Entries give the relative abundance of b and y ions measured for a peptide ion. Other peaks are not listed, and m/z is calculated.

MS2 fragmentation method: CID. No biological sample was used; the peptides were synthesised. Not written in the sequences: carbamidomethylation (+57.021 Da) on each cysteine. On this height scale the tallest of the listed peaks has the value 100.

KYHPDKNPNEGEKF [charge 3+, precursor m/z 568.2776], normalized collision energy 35
166.086 5 (y1)
212.116 2 (y3++)
215.116 1 (b3++)
292.166 14 (b2)
294.181 8 (y2)
305.148 1 (y5++)
321.156 1 (b5++)
362.169 1 (y6++)
385.203 8 (b6++)
423.224 1 (y3)
429.224 41 (b3)
442.225 12 (b7++)
467.717 8 (y8++)
480.245 13 (y4)
490.751 3 (b8++)
531.764 20 (y9++)
547.773 8 (b9++)
589.278 4 (y10++)
609.288 7 (y5)
612.294 7 (b10++)
637.804 96 (y11++)
640.805 2 (b11++)
641.304 16 (b5)
705.326 58 (b12++)
706.334 55 (y12++)
723.331 6 (y6)
769.373 100 (b13++)
769.399 100 (b6)
787.865 61 (y13++)
820.384 32 (y7)
883.442 7 (b7)
934.427 8 (y8)
980.495 1 (b8)
1062.521 3 (y9)
1094.538 1 (b9)
1177.548 3 (y10)
1223.580 1 (b10)
1274.601 6 (y11)
1280.602 1 (b11)
1409.644 1 (b12)
1411.660 1 (y12)

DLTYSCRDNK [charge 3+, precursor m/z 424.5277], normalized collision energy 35
131.081 2 (y2++)
147.113 15 (y1)
229.118 15 (b2)
261.156 15 (y2)
266.646 4 (y4++)
330.166 8 (b3)
376.183 12 (y3)
390.177 23 (y6++)
448.700 7 (b7++)
471.709 25 (y7++)
493.229 11 (b4)
506.214 22 (b8++)
522.232 100 (y8++)
532.284 10 (y4)
563.235 43 (b9++)
578.774 8 (y9++)
580.261 6 (b5)
692.314 2 (y5)
740.292 1 (b6)
779.346 1 (y6)
896.393 1 (b7)
1011.420 1 (b8)

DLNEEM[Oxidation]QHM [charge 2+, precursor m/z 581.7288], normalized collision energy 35
229.118 13 (b2)
287.117 6 (y2)
343.161 8 (b3)
346.131 1 (y5++)
410.652 1 (y6++)
415.176 7 (y3)
467.673 100 (y7++)
472.204 16 (b4)
507.203 11 (b8++)
524.215 14 (y8++)
562.211 32 (y4)
601.246 8 (b5)
691.254 45 (y5)
748.282 6 (b6)
820.296 36 (y6)
876.340 4 (b7)
934.339 53 (y7)
1013.399 2 (b8)

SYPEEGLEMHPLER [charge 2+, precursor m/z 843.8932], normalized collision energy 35
251.103 1 (b2)
304.162 1 (y2)
348.155 1 (b3)
417.246 1 (y3)
456.224 2 (y7++)
477.198 1 (b4)
514.298 21 (y4)
541.277 2 (y9++)
587.248 1 (b10++)
605.798 4 (y10++)
606.241 4 (b5)
651.357 12 (y5)
663.262 3 (b6)
670.319 3 (y11++)
692.316 2 (b12++)
718.846 100 (y12++)
756.837 5 (b13++)
776.346 2 (b7)
782.398 12 (y6)
800.377 15 (y13++)
905.389 3 (b8)
911.440 10 (y7)
1024.524 5 (y8)
1036.429 5 (b9)
1081.546 10 (y9)
1173.488 12 (b10)
1210.589 5 (y10)
1270.541 1 (b11)
1339.631 1 (y11)
1383.625 1 (b12)
1436.684 4 (y12)
1512.667 4 (b13)

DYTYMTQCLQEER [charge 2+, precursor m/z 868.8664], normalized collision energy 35
279.098 3 (b2)
304.162 13 (y2)
380.145 10 (b3)
417.692 1 (y6++)
433.204 38 (y3)
532.245 2 (y8++)
543.209 15 (b4)
561.263 43 (y4)
674.249 47 (b5)
674.347 47 (y5)
679.297 30 (y10++)
729.821 44 (y11++)
775.297 20 (b6)
811.353 5 (y12++)
834.377 72 (y6)
903.355 19 (b7)
962.436 40 (y7)
1063.386 100 (b8)
1063.484 100 (y8)
1176.470 30 (b9)
1194.524 46 (y9)
1304.529 33 (b10)
1357.588 16 (y10)
1433.571 16 (b11)
1458.635 3 (y11)
1562.614 12 (b12)

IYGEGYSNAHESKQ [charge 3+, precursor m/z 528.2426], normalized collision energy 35
246.127 1 (y4++)
275.171 1 (y2)
277.155 11 (b2)
314.656 1 (y5++)
334.176 1 (b3)
350.175 1 (y6++)
362.203 1 (y3)
407.196 1 (y7++)
450.712 2 (y8++)
463.219 2 (b4)
491.246 3 (y4)
520.240 1 (b5)
532.244 1 (y9++)
546.741 1 (b10++)
560.755 10 (y10++)
611.262 1 (b11++)
625.276 5 (y11++)
628.305 1 (y5)
653.787 100 (y12++)
654.778 78 (b12++)
683.304 1 (b6)
699.342 1 (y6)
718.826 1 (b13++)
735.318 16 (y13++)
770.336 1 (b7)
813.385 1 (y7)
884.378 1 (b8)
900.417 1 (y8)
955.416 1 (b9)
1063.480 1 (y9)
1092.474 1 (b10)
1120.502 1 (y10)
1221.517 1 (b11)
1249.544 1 (y11)
1308.549 1 (b12)

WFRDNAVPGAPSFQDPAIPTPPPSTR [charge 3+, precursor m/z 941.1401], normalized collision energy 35
276.167 1 (y2)
279.156 1 (y5++)
303.145 1 (b4++)
327.682 3 (y6++)
334.155 1 (b2)
360.167 1 (b5++)
363.199 1 (y3)
378.206 1 (y7++)
426.732 5 (y8++)
445.219 1 (b7++)
460.251 2 (y4)
483.274 2 (y9++)
490.256 1 (b3)
518.793 1 (y10++)
522.257 1 (b9++)
557.304 4 (y5)
567.319 4 (y11++)
605.283 1 (b4)
606.301 1 (b11++)
624.833 1 (y12++)
649.817 1 (b12++)
654.357 21 (y6)
688.862 1 (y13++)
719.326 1 (b5)
755.405 3 (y7)
762.396 1 (y14++)
790.363 4 (b6)
805.912 1 (y15++)
844.894 9 (b15++)
852.457 99 (y8)
854.439 32 (y16++)
889.432 74 (b7)
918.468 4 (y18++)
928.939 5 (b17++)
965.541 5 (y9)
966.994 57 (y19++)
985.481 100 (b18++)
986.484 19 (b8)
1016.529 5 (y20++)
1034.008 1 (b19++)
1036.579 3 (y10)
1043.506 1 (b9)
1084.532 17 (b20++)
1109.069 1 (y22++)
1114.543 18 (b10)
1133.631 18 (y11)
1166.582 1 (y23++)
1181.584 1 (b22++)
1211.596 1 (b11)
1230.111 1 (b23++)
1244.633 1 (y24++)
1248.658 4 (y12)
1273.627 1 (b24++)
1298.628 1 (b12)
1318.167 1 (y25++)
1324.151 2 (b25++)
1376.717 2 (y13)
1445.696 1 (b13)
1523.785 1 (y14)
1573.755 1 (b14)
1610.817 1 (y15)
1688.782 6 (b15)
1707.870 2 (y16)
1778.907 1 (y17)
1785.834 1 (b16)
1856.871 1 (b17)
1932.981 1 (y19)
1969.956 4 (b18)

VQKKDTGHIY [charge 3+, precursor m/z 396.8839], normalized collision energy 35
182.081 37 (y1)
228.134 14 (b2)
242.666 5 (b4++)
295.165 24 (y2)
300.179 31 (b5++)
350.703 1 (b6++)
353.164 3 (y6++)
356.229 1 (b3)
379.214 11 (b7++)
417.211 3 (y7++)
432.224 2 (y3)
447.743 97 (b8++)
481.259 44 (y8++)
484.324 2 (b4)
489.246 4 (y4)
504.285 100 (b9++)
545.288 15 (y9++)
590.293 14 (y5)
599.351 1 (b5)
700.399 1 (b6)
705.320 3 (y6)
757.420 1 (b7)
833.415 1 (y7)
894.479 1 (b8)

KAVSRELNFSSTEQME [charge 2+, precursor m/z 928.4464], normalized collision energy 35
279.101 1 (y2)
299.208 1 (b3)
386.240 2 (b4)
407.159 3 (y3)
523.293 6 (b9++)
536.202 3 (y4)
542.341 5 (b5)
610.325 3 (b11++)
637.250 4 (y5)
660.849 3 (b12++)
671.383 6 (b6)
724.282 10 (y6)
725.370 17 (b13++)
779.346 4 (y13++)
784.468 18 (b7)
789.400 42 (b14++)
811.314 7 (y7)
828.880 9 (y14++)
854.920 100 (b15++)
864.399 35 (y15++)
898.510 26 (b8)
958.382 7 (y8)
1045.579 23 (b9)
1072.425 4 (y9)
1132.611 9 (b10)
1185.509 7 (y10)
1219.643 5 (b11)
1314.552 2 (y11)
1320.691 6 (b12)
1449.733 13 (b13)
1470.653 3 (y12)
1557.685 3 (y13)
1577.792 2 (b14)
1656.753 2 (y14)
1708.832 1 (b15)
1727.791 4 (y15)

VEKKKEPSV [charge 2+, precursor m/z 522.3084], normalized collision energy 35
205.118 6 (y2)
229.118 7 (b2)
243.158 2 (b4++)
280.158 3 (y5++)
302.171 13 (y3)
307.205 1 (b5++)
344.205 2 (y6++)
408.253 100 (y7++)
420.253 11 (b7++)
463.769 38 (b8++)
472.774 85 (y8++)
559.309 18 (y5)
613.403 1 (b5)
687.404 36 (y6)
742.446 23 (b6)
815.499 12 (y7)
944.541 1 (y8)

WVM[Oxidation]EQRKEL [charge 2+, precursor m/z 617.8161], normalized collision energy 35
261.145 1 (y2)
273.174 1 (y4++)
286.155 13 (b2)
337.203 1 (y5++)
389.239 5 (y3)
423.700 1 (b6++)
433.190 12 (b3)
475.242 51 (y7++)
487.747 19 (b7++)
524.776 21 (y8++)
545.341 15 (y4)
552.269 100 (b8++)
562.233 24 (b4)
673.399 20 (y5)
690.292 3 (b5)
802.442 22 (y6)
846.393 7 (b6)
949.477 33 (y7)
974.488 11 (b7)
1048.546 3 (y8)
1103.530 1 (b8)

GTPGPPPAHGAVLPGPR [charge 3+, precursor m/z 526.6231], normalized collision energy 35
159.076 2 (b2)
165.100 1 (y3++)
175.119 1 (y1)
213.627 1 (y4++)
256.129 1 (b3)
270.169 2 (y5++)
272.172 2 (y2)
313.151 19 (b4)
319.703 1 (y6++)
329.193 1 (y3)
355.221 4 (y7++)
383.732 1 (y8++)
406.706 1 (b9++)
410.203 1 (b5)
426.246 15 (y4)
435.217 1 (b10++)
452.262 3 (y9++)
487.780 1 (y10++)
507.256 4 (b6)
536.307 2 (y11++)
539.330 3 (y5)
576.812 10 (b13++)
584.833 5 (y12++)
604.309 1 (b7)
625.338 1 (b14++)
633.359 100 (y13++)
638.398 6 (y6)
653.849 1 (b15++)
661.870 40 (y14++)
702.375 1 (b16++)
709.436 3 (y7)
710.396 75 (y15++)
766.457 4 (y8)
812.405 1 (b9)
869.426 1 (b10)
903.516 1 (y9)
1039.532 1 (b12)
1152.616 1 (b13)

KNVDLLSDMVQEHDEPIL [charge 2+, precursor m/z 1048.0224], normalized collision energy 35
342.214 7 (b3)
342.239 7 (y3)
457.241 9 (b4)
471.281 3 (y4)
540.272 1 (y9++)
558.292 1 (b10++)
570.325 4 (b5)
586.308 1 (y5)
622.321 2 (b11++)
663.306 1 (y11++)
683.409 13 (b6)
686.842 1 (b12++)
723.367 10 (y6)
755.372 2 (b13++)
763.364 1 (y13++)
770.441 4 (b7)
812.885 8 (b14++)
852.410 9 (y7)
877.407 39 (b15++)
877.419 39 (y15++)
885.468 17 (b8)
925.933 10 (b16++)
926.953 3 (y16++)
980.468 8 (y8)
982.475 100 (b17++)
1016.508 16 (b9)
1079.537 7 (y9)
1115.577 13 (b10)
1210.577 15 (y10)
1243.635 8 (b11)
1325.604 7 (y11)
1372.678 9 (b12)
1412.636 17 (y12)
1509.737 6 (b13)
1525.720 8 (y13)
1624.764 8 (b14)
1638.804 9 (y14)
1753.806 16 (b15)
1753.831 16 (y15)
1852.900 2 (y16)
1966.943 1 (y17)